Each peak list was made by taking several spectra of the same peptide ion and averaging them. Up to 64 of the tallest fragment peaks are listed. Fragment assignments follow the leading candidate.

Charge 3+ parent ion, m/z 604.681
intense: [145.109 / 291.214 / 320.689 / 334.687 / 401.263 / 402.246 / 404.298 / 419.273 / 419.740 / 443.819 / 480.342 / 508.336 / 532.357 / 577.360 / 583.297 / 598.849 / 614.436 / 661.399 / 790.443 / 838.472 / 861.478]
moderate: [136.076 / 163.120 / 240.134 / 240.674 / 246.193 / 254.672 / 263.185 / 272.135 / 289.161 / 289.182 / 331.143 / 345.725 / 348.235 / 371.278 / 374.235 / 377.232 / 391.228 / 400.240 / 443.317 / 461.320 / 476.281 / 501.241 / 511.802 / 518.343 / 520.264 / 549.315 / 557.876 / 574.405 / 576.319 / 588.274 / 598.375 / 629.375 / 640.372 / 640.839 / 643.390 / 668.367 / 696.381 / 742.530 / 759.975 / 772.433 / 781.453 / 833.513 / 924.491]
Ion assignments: y1 291.214; y2 419.273; y3 532.357; y4 661.399; y5 790.443; y6 861.478; b2 371.278; b3 508.336; b3++ 254.672; b4 668.367; b4++ 334.687; b5 781.453; b5++ 391.228; b6 838.472; b6++ 419.740; b7++ 476.281; b8++ 511.802; b9++ 576.319; b10++ 640.839; y2-H2O 401.263; y2-NH3 402.246; y4-H2O 643.390; y5-H2O 772.433; a3 480.342; a4 640.372; int. C(+57.02)LG 331.143; whole tag 145.109
Likeliest peptide: (+144.10)-ILHC(+57.02)LGLAEEIQK(+144.10) (confidence 0.99)
PTMs: an iTRAQ 4-plex tag on the N-terminus, carbamidomethylation on C4 and an iTRAQ 4-plex tag on K13
Theoretical neutral mass: 1811.0219 Da
Share of listed intensity explained: 52%
Residues whose order the peaks leave open: I1-L2

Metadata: Taxon: Plasmodium falciparum. Fragmentation technique: HCD.